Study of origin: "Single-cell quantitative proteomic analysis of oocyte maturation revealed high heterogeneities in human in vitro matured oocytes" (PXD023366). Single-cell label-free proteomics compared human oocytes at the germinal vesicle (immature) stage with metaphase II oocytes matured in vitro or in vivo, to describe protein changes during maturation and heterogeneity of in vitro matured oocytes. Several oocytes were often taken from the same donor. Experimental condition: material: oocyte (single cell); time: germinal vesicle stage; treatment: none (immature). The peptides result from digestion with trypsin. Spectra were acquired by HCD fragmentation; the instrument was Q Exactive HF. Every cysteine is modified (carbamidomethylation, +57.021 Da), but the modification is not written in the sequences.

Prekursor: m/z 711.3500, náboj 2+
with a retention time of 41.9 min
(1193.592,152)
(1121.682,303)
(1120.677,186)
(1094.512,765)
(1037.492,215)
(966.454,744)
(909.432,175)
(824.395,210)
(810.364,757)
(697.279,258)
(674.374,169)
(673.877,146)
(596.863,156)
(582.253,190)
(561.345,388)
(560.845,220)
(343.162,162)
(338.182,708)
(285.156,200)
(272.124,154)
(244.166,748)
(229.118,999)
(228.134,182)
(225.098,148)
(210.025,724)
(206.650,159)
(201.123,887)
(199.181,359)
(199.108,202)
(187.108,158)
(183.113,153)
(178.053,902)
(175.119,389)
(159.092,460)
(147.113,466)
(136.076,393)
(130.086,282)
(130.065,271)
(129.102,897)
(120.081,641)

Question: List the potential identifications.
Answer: IDVGAGVIDEDYR, firm

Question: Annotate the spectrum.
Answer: 136.076 is Y immonium; 175.119 is y1; 201.123 is a2; 228.134 is VGA internal; 229.118 is b2; 272.124 is DVG internal; 285.156 is VGAG internal; 338.182 is y2; 343.162 is DVGA internal; 582.253 is y4; 697.279 is y5; 810.364 is y6; 909.432 is y7; 966.454 is y8; 1037.492 is y9; 1094.512 is y10